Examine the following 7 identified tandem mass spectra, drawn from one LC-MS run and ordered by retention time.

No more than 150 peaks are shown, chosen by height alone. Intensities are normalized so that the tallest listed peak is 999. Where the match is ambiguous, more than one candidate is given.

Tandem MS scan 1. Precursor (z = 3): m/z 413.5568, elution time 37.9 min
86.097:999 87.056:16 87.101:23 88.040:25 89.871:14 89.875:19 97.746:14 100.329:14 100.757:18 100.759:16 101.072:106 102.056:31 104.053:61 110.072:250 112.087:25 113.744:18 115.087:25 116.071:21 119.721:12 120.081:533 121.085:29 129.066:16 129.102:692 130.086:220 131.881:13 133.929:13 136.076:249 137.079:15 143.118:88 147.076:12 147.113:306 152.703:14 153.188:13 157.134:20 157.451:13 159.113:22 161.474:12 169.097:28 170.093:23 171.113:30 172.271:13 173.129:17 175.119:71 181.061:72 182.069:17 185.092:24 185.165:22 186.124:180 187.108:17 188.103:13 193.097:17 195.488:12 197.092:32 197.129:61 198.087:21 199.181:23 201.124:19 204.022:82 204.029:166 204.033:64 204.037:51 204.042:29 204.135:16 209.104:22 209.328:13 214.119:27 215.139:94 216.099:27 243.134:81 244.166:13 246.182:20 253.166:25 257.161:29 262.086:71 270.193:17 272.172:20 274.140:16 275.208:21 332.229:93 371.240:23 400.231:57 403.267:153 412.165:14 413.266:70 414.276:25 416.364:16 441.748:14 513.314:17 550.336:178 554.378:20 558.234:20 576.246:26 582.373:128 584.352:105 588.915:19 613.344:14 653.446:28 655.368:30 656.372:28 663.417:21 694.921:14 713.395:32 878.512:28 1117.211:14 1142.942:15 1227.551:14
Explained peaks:
L/I immonium: 86.097
y1-H2O: 129.102
F immonium: 120.081
y1: 147.113
y1-NH3: 130.086
a2: 186.124
y5: 550.336
y4: 403.267
Q immonium: 101.072
y3: 332.229
NM(ox) internal: 262.086
M immonium: 104.053
b2-NH3: 197.092
AGK internal: 257.161
F immonium 13C: 121.085
y8: 878.512
SQ internal: 216.099
b2: 214.119
b5: 576.246
L/I immonium 13C: 87.101
y2: 275.208
y6: 663.417
SQ-H2O internal: 198.087
b5-H2O: 558.234
N immonium: 87.056
AG internal: 129.066
SQ-CO internal: 188.103
First choice: VNM(ox)SQLFAGKK (0.99)

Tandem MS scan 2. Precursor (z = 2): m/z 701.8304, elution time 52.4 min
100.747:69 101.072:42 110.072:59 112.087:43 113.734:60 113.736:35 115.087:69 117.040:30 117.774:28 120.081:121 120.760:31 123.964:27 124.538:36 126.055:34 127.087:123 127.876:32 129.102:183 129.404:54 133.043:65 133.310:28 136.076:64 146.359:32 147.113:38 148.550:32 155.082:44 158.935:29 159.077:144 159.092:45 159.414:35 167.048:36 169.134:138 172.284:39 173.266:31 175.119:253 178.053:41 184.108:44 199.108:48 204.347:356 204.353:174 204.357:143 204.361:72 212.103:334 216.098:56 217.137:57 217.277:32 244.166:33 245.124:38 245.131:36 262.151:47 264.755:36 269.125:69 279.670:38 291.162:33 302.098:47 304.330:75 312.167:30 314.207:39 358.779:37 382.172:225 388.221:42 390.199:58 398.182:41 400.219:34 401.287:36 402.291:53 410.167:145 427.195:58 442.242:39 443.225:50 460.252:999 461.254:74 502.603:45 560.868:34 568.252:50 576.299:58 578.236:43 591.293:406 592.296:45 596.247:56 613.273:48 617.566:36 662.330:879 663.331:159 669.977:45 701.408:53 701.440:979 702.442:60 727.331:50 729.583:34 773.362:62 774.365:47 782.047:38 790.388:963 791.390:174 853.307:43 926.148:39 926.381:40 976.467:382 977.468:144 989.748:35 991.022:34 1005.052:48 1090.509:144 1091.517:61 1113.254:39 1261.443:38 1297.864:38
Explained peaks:
y4: 460.252
y7: 790.388
y6: 662.330
y5: 591.293
y8: 976.467
PN internal: 212.103
y1: 175.119
y7 13C: 791.390
y6 13C: 663.331
b5-NH3: 410.167
y9: 1090.509
b2: 159.077
y8 13C: 977.468
GP-CO internal: 127.087
y4 13C: 461.254
GPN internal: 269.125
y7-NH3: 773.362
y9 13C: 1091.517
b5: 427.195
b3: 216.098
b6-NH3: 596.247
y4-NH3: 443.225
PT internal: 199.108
b6: 613.273
y7-NH3 13C: 774.365
y2: 262.151
W immonium: 159.092
y5 13C: 592.296
PN-CO internal: 184.108
GP internal: 155.082
R-NH3 immonium: 112.087
Q immonium: 101.072
PNW internal: 398.182
b9-NH3: 926.381
y4-H2O: 442.242
y2-NH3: 245.124
First choice: TGGPNWQAMPTSR (0.99)

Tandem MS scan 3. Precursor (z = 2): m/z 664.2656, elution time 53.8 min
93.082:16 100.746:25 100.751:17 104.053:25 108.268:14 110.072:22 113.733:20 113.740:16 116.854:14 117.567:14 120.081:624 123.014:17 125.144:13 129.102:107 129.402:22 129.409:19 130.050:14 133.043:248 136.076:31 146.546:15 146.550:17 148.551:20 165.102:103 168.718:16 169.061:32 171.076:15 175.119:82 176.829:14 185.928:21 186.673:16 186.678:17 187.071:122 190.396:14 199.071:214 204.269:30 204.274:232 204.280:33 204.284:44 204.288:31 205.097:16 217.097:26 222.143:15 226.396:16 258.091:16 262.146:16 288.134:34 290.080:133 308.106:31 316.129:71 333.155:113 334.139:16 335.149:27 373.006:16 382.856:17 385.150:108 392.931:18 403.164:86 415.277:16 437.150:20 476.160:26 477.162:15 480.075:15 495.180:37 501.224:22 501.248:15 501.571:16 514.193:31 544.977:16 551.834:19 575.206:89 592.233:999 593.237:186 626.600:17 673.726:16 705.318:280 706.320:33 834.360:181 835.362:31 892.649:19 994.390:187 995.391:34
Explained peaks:
y4: 592.233
F immonium: 120.081
y5: 705.318
C(cam) immonium: 133.043
y7: 994.390
y4 13C: 593.237
y6: 834.360
C(cam)E internal: 290.080
b2: 187.071
y4-NH3: 575.206
C(cam)EL internal: 403.164
y1: 175.119
b3-H2O: 316.129
y3: 495.180
y7 13C: 995.391
y5 13C: 706.320
b2-H2O: 169.061
FC(cam) internal: 308.106
y6 13C: 835.362
y2: 335.149
b4-H2O: 476.160
FC(cam)E internal: 437.150
b3: 334.139
GF internal: 205.097
PC(cam) internal: 258.091
b4-H2O 13C: 477.162
First choice: EGFC(cam)ELPC(cam)C(cam)R (0.99)

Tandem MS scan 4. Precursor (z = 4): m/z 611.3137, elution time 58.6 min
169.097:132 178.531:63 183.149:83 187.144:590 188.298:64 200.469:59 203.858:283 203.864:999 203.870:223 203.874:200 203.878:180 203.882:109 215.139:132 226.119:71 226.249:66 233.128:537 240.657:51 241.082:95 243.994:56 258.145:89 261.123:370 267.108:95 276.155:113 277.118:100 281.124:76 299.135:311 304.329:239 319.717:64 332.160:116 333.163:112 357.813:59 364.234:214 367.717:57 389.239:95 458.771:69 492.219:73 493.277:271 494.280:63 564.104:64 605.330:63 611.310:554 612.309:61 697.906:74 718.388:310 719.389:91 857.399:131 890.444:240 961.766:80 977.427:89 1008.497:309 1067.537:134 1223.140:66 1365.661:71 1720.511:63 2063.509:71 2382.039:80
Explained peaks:
parent 4+: 611.310
b6: 718.388
b4: 493.277
b3: 364.234
y9: 1067.537
y7: 857.399
y2: 276.155
y3: 389.239
b6 13C: 719.389
y2-H2O: 258.145
y12: 1365.661
b4 13C: 494.280
First choice: ILHEPQPYVPSNPIHESDIEK (0.90)

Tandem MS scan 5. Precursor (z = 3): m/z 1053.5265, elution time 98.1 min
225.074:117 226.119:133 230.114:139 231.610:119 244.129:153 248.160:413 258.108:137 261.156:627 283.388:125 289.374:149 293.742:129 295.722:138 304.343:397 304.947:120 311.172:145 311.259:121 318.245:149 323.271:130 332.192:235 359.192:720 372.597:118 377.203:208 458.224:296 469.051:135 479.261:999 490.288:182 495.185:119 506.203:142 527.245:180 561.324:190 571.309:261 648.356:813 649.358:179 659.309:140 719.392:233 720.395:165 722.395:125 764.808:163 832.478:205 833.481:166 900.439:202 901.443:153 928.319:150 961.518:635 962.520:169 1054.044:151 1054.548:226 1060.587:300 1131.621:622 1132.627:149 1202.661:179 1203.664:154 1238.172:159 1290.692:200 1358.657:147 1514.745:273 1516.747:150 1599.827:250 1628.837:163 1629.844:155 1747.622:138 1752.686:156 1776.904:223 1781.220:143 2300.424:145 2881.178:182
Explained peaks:
y6: 648.356
y3-H2O: 359.192
y9: 961.518
y11: 1131.621
y2: 248.160
y10: 1060.587
b4: 458.224
b5: 571.309
y7: 719.392
y3: 377.203
y8: 832.478
b8: 900.439
y5: 561.324
y4: 490.288
y12: 1202.661
y6 13C: 649.358
y9 13C: 962.520
y8 13C: 833.481
y7 13C: 720.395
y12 13C: 1203.664
b8 13C: 901.443
y11 13C: 1132.627
b3-H2O: 311.172
TQ internal: 230.114
QE internal: 258.108
First choice: VTQEISNQISYSTTTSESAAVEIASAIETK (0.90)

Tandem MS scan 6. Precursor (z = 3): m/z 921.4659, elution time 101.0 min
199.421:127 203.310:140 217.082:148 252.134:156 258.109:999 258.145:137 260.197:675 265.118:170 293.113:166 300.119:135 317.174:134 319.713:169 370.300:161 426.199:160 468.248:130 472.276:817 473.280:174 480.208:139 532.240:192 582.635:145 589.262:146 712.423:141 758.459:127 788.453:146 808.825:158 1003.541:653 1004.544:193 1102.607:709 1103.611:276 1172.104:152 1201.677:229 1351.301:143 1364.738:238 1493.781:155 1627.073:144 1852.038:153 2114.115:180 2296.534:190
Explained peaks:
b3: 258.109
y4: 472.276
y11: 1102.607
y2: 260.197
y10: 1003.541
y11 13C: 1103.611
y13: 1364.738
y12: 1201.677
y10 13C: 1004.544
y4 13C: 473.280
TY internal: 265.118
EY internal: 293.113
y14: 1493.781
DT internal: 217.082
b6-H2O: 589.262
y7: 788.453
SVA internal: 258.145
First choice: AGEYSVAVDTYLEYVVGSATSKPDIK (0.90)

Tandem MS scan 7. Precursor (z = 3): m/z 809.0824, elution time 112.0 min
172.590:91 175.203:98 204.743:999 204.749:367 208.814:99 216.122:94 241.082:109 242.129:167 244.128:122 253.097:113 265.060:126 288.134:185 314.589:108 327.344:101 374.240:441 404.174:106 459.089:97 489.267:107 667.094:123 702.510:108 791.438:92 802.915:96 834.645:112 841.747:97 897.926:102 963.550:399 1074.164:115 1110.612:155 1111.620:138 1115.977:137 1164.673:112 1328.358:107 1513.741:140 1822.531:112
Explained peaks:
y4: 374.240
y9: 963.550
b2: 288.134
y10: 1110.612
y10 13C: 1111.620
y5: 489.267
First choice: WTQEEEGIVDKFTLFLDGGLK (0.90)

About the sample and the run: The protein sample was treated with trypsin for digestion. The data come from Q Exactive.